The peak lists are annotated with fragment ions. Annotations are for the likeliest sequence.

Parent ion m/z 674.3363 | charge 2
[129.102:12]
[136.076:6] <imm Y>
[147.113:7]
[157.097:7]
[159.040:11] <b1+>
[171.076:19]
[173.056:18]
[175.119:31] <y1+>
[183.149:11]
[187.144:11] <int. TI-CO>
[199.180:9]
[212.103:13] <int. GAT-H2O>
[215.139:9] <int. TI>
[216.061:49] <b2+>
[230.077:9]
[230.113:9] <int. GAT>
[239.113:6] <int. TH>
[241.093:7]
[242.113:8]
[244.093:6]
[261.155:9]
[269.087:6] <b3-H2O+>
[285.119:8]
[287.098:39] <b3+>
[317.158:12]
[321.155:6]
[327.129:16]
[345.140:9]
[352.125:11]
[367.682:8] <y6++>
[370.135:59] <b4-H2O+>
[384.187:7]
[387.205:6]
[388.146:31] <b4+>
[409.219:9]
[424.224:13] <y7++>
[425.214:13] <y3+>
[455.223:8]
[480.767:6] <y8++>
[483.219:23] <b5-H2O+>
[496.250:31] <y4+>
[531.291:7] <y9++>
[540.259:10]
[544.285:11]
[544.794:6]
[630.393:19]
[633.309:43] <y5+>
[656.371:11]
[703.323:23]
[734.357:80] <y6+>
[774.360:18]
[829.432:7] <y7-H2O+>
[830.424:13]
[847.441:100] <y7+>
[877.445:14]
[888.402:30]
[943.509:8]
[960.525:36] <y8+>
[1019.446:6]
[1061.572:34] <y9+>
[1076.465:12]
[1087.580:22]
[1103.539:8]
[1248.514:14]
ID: [+43.0058]-DGATILTHAYSR
Confidence: 99%
Molecular formula: C57H90N18O20; Precursor mass error: +0.1 ppm; Matched intensity: 61%; Protein match: Translation initiation factor eIF2B subunit alpha (EIF2B1, Q14232); Residues whose order the peaks leave open: Y10-S11

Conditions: The sample derives from Homo sapiens. Sample details: clinical group: histologically normal; time: adult; material: CD4+ T cells; extract: basic reversed-phase peptide fractionation; method: basic reversed-phase fractionation, LTQ Orbitrap Elite; fraction: 05. Proteins were digested with trypsin. The fragments were produced by HCD.